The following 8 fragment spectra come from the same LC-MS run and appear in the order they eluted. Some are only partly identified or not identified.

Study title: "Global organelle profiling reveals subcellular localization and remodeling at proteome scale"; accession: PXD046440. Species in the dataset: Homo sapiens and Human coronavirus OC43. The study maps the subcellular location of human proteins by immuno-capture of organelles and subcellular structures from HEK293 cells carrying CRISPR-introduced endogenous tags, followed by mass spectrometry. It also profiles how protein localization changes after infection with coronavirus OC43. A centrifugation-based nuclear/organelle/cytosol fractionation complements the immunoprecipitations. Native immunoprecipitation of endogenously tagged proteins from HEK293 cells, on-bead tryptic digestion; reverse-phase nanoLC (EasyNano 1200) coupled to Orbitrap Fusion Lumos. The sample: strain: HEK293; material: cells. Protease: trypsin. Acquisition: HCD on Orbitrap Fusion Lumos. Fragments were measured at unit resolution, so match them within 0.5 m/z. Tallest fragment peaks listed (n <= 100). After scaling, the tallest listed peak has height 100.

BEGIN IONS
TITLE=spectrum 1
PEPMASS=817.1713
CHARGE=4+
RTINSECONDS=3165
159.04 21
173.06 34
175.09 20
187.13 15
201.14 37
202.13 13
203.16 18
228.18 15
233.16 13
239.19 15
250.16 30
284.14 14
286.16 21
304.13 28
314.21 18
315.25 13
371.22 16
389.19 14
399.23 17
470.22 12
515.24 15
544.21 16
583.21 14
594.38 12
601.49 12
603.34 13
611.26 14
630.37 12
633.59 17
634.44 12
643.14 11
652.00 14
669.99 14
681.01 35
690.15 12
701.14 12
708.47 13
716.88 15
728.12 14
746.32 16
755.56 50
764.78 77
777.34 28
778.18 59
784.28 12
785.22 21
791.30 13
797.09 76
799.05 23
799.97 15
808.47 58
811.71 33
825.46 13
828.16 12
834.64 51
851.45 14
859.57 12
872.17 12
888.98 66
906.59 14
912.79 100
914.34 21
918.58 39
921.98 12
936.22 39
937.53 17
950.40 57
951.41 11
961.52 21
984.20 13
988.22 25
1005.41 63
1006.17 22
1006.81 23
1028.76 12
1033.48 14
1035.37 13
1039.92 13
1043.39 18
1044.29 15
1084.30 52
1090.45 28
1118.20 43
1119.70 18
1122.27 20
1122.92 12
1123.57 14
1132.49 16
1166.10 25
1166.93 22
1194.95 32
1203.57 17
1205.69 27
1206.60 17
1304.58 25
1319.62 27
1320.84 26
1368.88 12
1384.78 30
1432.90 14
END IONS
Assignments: 159.04 -> imm W; 175.09 -> a2; 203.16 -> b2; 286.16 -> b3-H2O; 304.13 -> b3; 399.23 -> b4-H2O; 601.49 -> b6; 681.01 -> y12^2; 746.32 -> b7-H2O; 778.18 -> y21^3; 797.09 -> y22^3; 834.64 -> y23^3; 872.17 -> y16^2; 888.98 -> y24^3; 912.79 -> y25^3; 936.22 -> y17^2; 950.40 -> y26^3; 1166.10 -> y21^2; 1194.95 -> y22^2
Candidate: MATLLAYLGPPEHKPVADTHWSSLNLTSSK as its M+1 isotope
Match probability: 30%
Other possibilities: MATLLAYLGPPEHKPVADTHWSSLN[Deamidated]LTSSK (prob. 25%); something else (prob. 45%)
The extra dalton could be deamidation or an isotope peak.

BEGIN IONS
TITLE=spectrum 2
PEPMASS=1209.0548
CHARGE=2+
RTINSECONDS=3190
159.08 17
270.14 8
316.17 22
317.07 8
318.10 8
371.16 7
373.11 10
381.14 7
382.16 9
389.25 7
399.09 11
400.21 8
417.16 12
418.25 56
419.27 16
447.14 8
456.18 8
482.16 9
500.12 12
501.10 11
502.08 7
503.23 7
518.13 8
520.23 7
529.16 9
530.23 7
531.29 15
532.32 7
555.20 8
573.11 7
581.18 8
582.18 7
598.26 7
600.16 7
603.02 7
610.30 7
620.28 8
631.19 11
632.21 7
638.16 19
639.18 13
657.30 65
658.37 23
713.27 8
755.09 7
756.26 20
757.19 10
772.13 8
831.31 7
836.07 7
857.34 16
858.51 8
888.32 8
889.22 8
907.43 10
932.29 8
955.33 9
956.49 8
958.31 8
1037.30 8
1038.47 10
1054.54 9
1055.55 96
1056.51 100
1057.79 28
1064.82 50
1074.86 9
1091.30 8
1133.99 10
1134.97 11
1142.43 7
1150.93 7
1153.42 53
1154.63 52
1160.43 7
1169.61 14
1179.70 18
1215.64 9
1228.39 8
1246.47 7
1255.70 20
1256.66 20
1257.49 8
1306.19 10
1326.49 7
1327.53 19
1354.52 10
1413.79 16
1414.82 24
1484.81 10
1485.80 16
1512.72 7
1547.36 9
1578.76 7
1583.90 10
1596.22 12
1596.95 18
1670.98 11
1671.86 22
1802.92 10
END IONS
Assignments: 316.17 -> b2; 389.25 -> a3; 399.09 -> b3-H2O; 417.16 -> b3; 418.25 -> y4; 419.27 -> y4 iso1; 518.13 -> b4; 531.29 -> y5; 631.19 -> b5-H2O; 657.30 -> y7-H3PO4; 658.37 -> y7-H3PO4 iso1; 836.07 -> y18-H3PO4^2; 888.32 -> b8-H2O; 955.33 -> y9; 1038.47 -> y10-H2O; 1055.55 -> y11-H3PO4; 1056.51 -> y10; 1153.42 -> y11; 1246.47 -> b12-H2O; 1255.70 -> y13-H3PO4; 1256.66 -> y13-H3PO4 iso1; 1413.79 -> y15-H3PO4; 1484.81 -> y16-H3PO4; 1670.98 -> y18-H3PO4
Candidate: WETTMGEASASIPTTVGS[Phospho]LPSSK
Match probability: 98%
Other possibilities: n/a
Mods: phosphorylation on S18
Bond coverage: 8 of 22
Species: Homo sapiens

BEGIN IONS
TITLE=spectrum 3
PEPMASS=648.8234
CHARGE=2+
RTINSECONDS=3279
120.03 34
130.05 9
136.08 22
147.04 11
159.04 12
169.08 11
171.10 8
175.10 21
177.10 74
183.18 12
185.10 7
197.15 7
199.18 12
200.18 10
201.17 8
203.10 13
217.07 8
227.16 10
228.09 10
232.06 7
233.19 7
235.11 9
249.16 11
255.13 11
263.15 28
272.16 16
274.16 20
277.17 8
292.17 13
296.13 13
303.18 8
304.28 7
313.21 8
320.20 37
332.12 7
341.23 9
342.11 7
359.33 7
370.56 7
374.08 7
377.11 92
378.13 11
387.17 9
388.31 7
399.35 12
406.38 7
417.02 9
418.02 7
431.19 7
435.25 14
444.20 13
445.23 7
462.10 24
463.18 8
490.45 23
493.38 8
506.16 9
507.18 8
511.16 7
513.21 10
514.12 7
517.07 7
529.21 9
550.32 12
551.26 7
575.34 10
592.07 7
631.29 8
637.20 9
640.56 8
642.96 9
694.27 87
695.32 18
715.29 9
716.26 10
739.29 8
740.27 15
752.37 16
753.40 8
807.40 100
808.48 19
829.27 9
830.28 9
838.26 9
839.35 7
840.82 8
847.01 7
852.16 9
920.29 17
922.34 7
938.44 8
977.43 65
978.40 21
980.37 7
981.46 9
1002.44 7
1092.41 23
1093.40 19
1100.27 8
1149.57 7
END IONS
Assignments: 120.03 -> imm F; 136.08 -> imm Y; 175.10 -> y1; 177.10 -> a1; 255.13 -> y2-NH3; 272.16 -> y2; 292.17 -> a2; 320.20 -> b2; 377.11 -> b3; 378.13 -> b3 iso1; 435.25 -> y3; 506.16 -> y4; 575.34 -> a5; 637.20 -> y5; 694.27 -> y6; 695.32 -> y6 iso1; 807.40 -> y7; 808.48 -> y7 iso1; 977.43 -> y9; 978.40 -> y9 iso1; 1092.41 -> y10; 1093.40 -> y10 iso1
Candidate: [Carbamidomethyl]-FDGILGMAYPR
Match probability: 70%
Other possibilities: FD[Carbamidomethyl]GILGMAYPR (prob. 20%)
Same sequence; the site is what is uncertain.
Species: Homo sapiens

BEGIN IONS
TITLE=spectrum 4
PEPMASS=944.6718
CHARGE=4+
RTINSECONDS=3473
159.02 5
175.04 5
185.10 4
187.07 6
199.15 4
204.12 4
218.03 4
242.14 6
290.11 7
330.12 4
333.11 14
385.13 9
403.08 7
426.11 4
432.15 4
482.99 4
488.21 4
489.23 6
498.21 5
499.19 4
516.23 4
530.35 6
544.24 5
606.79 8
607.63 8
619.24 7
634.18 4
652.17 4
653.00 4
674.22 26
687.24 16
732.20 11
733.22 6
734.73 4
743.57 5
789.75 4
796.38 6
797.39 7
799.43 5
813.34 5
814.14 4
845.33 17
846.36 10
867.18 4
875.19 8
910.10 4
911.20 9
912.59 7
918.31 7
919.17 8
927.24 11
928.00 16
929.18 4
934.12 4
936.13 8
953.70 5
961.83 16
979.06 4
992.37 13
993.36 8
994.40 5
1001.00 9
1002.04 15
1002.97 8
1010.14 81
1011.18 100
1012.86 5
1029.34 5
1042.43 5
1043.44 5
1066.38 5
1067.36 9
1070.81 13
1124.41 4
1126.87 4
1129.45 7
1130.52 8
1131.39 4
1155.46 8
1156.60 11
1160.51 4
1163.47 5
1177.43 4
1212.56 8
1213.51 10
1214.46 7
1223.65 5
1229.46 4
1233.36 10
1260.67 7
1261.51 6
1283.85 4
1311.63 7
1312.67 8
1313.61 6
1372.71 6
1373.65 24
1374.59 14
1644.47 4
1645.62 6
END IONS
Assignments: 330.12 -> y5^2; 530.35 -> y4; 619.24 -> b5; 732.20 -> b6; 733.22 -> b6 iso1; 796.38 -> y6; 845.33 -> b7; 846.36 -> b7 iso1; 911.20 -> y7; 927.24 -> b16^2; 961.83 -> y17^2 or b17-H2O^2; 992.37 -> b8; 993.36 -> b8 iso1; 1001.00 -> y18-H2O^2; 1010.14 -> y18^2; 1042.43 -> y8; 1066.38 -> y19^2; 1129.45 -> y9; 1155.46 -> b9; 1212.56 -> b10; 1311.63 -> b11
Candidate: SSC[Carbamidomethyl]HFLLFYGVGC[Carbamidomethyl]DIPSSGNTSQMSMDHEELLR as its M+1 isotope
Match probability: 60%
Other possibilities: SSC[Carbamidomethyl]HFLLFYGVGC[Carbamidomethyl]DIPSSGNTSQ[Deamidated]MSMDHEELLR (prob. 15%); SSC[Carbamidomethyl]HFLLFYGVGC[Carbamidomethyl]DIPSSGN[Deamidated]TSQMSMDHEELLR (prob. 10%); something else (prob. 15%)
Species: Homo sapiens

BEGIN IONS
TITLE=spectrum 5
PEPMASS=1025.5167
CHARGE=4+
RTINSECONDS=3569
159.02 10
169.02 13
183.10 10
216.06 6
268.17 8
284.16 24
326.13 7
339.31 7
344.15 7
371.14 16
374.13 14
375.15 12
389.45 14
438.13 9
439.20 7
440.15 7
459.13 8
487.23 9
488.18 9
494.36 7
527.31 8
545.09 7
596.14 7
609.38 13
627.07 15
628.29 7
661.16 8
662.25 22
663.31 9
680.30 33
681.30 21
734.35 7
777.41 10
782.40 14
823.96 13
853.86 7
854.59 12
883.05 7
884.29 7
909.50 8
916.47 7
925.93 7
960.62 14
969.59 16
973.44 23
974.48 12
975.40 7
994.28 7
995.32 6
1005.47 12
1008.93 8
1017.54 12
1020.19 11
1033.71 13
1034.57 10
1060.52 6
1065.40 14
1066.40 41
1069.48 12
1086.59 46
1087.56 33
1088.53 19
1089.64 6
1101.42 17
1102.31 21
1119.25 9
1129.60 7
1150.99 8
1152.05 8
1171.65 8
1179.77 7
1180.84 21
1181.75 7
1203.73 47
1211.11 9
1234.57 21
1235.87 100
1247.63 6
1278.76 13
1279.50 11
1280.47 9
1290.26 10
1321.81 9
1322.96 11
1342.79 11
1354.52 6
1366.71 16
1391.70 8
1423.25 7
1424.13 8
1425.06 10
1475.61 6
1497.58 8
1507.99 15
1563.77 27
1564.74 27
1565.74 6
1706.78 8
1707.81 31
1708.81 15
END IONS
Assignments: 159.02 -> imm W; 389.45 -> b8^2; 487.23 -> b10^2; 609.38 -> b6; 661.16 -> y5; 662.25 -> b7-H2O; 663.31 -> b7-H2O iso1; 680.30 -> b7; 777.41 -> b8; 823.96 -> y21^3; 973.44 -> b10; 974.48 -> b10 iso1; 994.28 -> y8; 1005.47 -> y27^3; 1017.54 -> y16^2; 1033.71 -> b22^2; 1066.40 -> y17^2; 1086.59 -> b11; 1087.56 -> b11 iso1; 1101.42 -> y18^2; 1150.99 -> y19^2; 1278.76 -> y22^2; 1342.79 -> b27^2; 1423.25 -> y25^2; 1563.77 -> y28^2
Candidate: AVTLHSAPPVLPADSSSPAVAPDLFWGTYR[Deamidated]PHVYFGM[Oxidation]K
Match probability: 50%
Other possibilities: something else (prob. 50%)

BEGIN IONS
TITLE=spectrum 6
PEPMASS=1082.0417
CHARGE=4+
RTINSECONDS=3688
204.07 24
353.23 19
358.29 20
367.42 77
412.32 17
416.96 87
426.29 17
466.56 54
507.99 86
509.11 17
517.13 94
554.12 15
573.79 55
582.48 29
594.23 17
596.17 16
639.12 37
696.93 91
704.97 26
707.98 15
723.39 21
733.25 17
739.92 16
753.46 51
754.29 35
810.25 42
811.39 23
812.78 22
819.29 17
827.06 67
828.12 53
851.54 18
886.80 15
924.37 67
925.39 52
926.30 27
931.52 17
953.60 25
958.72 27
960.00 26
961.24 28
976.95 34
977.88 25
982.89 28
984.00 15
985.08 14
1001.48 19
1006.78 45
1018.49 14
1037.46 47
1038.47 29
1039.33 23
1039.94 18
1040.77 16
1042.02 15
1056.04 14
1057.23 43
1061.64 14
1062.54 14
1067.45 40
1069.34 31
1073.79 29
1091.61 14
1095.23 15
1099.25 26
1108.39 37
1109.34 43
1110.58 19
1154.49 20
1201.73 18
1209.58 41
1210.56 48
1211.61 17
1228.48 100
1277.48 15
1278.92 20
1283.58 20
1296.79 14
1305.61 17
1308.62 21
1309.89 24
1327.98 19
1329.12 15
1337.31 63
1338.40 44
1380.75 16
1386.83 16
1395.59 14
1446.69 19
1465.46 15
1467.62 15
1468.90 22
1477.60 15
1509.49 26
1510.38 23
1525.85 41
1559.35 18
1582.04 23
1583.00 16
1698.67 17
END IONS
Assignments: 367.42 -> b7^2; 412.32 -> b4; 416.96 -> b8^2; 466.56 -> b9^2; 517.13 -> b10^2; 582.48 -> b11^2; 594.23 -> y5; 596.17 -> b6; 639.12 -> b12^2; 723.39 -> y6; 733.25 -> b7; 753.46 -> b14^2; 810.25 -> y7; 811.39 -> y7 iso1; 827.06 -> b15^2; 931.52 -> b9; 982.89 -> b18^2 or b27^3; 1056.04 -> y20^2; 1108.39 -> b20^2; 1109.34 -> y10; 1201.73 -> b34^3; 1210.56 -> y11; 1211.61 -> y11 iso1; 1337.31 -> y25^2; 1380.75 -> y13; 1467.62 -> y27^2; 1582.04 -> y29^2
Candidate: RAALPSHVVTMLDNFPTNLHPM[Oxidation]SQLSAAVTALN[Deamidated]SESNFAR
Match probability: 45%
Other possibilities: RAALPSHVVTMLDNFPTNLHPM[Oxidation]SQ[Deamidated]LSAAVTALNSESNFAR (prob. 30%); RAALPSHVVTMLDNFPTN[Deamidated]LHPM[Oxidation]SQLSAAVTALNSESNFAR (prob. 10%); something else (prob. 15%)
Same sequence; the site is what is uncertain.
Species: Homo sapiens

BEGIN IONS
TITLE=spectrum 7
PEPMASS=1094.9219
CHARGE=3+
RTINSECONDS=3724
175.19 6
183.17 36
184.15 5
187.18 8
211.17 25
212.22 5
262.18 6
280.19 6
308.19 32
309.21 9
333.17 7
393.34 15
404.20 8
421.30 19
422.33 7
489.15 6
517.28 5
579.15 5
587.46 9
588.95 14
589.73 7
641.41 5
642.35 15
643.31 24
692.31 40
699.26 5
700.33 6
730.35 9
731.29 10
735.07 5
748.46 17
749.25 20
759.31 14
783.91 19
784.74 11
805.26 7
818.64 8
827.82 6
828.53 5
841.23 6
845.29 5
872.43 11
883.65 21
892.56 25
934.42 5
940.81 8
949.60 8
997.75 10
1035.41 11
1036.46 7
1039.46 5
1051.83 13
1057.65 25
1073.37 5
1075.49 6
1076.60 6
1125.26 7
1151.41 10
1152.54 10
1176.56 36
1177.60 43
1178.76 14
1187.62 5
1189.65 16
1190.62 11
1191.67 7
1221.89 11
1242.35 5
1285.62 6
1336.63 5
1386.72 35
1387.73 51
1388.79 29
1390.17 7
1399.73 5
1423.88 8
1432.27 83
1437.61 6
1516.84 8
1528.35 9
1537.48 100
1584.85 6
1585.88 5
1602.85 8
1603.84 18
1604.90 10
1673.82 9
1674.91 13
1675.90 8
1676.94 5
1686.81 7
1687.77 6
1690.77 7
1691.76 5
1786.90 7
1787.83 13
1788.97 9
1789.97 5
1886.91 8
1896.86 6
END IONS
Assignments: 175.19 -> y1; 183.17 -> a2; 211.17 -> b2; 262.18 -> y2; 280.19 -> a3; 308.19 -> b3; 393.34 -> a4; 421.30 -> b4; 422.33 -> b4 iso1; 489.15 -> y4; 588.95 -> y10^2; 730.35 -> y6; 748.46 -> b14^2; 845.29 -> y7; 1176.56 -> y10; 1386.72 -> y12; 1602.85 -> y14; 1673.82 -> y15; 1786.90 -> y16
Candidate: LPPLPSLTSQPHQVLASEPIPFSDLQQVSR as its M+1 isotope
Match probability: 60%
Other possibilities: LPPLPSLTSQPHQVLASEPIPFSDLQ[Deamidated]QVSR (prob. 5%); something else (prob. 35%)

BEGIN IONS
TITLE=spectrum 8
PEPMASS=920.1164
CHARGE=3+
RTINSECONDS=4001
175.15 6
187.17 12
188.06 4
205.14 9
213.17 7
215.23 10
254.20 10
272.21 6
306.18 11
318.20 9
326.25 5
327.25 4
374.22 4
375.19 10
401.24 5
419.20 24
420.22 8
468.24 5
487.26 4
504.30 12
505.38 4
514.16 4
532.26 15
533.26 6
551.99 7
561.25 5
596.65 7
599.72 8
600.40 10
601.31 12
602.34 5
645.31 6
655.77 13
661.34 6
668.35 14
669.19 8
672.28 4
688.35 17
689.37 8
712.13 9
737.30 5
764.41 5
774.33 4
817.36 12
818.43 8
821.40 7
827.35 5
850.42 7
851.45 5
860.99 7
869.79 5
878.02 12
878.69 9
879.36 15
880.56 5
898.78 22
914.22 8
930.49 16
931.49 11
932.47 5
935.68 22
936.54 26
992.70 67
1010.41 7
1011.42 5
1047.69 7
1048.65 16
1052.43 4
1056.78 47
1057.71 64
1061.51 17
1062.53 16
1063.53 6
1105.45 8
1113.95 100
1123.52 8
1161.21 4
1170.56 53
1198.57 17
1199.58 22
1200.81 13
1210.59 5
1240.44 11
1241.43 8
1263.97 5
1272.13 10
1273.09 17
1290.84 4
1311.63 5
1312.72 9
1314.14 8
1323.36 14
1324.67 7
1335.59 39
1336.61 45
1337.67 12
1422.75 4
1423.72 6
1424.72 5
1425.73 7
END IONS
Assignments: 175.15 -> y1; 318.20 -> y5^2; 375.19 -> y3; 668.35 -> y11^2; 712.13 -> b15^2; 737.30 -> b7; 764.41 -> y6; 850.42 -> b8; 879.36 -> y7; 936.54 -> a10; 1010.41 -> y8; 1011.42 -> y8 iso1; 1105.45 -> y9-H2O; 1123.52 -> y9; 1335.59 -> y11; 1422.75 -> b15
Candidate: LPPLNSDIGGSSANVPDLMDEFIAER as its M+1 isotope
Match probability: 35%
Other possibilities: LPPLNSDIGGSSAN[Deamidated]VPDLMDEFIAER (prob. 20%); LPPLN[Deamidated]SDIGGSSANVPDLMDEFIAER (prob. 20%); something else (prob. 25%)